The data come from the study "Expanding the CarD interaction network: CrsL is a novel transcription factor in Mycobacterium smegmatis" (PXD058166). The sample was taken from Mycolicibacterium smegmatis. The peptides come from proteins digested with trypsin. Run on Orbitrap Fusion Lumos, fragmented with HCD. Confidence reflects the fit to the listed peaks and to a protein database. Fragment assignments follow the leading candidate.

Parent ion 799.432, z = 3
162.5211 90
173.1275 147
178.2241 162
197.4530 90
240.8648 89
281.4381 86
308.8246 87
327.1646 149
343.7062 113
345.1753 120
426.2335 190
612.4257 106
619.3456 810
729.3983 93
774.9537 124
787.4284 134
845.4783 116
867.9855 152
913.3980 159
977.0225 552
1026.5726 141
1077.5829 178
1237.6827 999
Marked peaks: 787.4284 y6; 1237.6827 y10; 619.3456 y10 2+; 774.9537 y13 2+; 867.9855 y15 2+; 977.0225 y17 2+; 345.1753 b4; 327.1646 b4-H2O; 426.2335 b5-H2O
Shortlist: {"SGVTVSMADVLVPPQKQEILER": 0.90}
From protein: DNA-directed RNA polymerase subunit beta' (rpoC, A0QS66); Location: 726-747; Precursor neutral mass: 2395.274 Da; Residues the ladder does not order: S1-T4, S6-M7, A8-D9, V10-V12, P13-K16, Q17-R22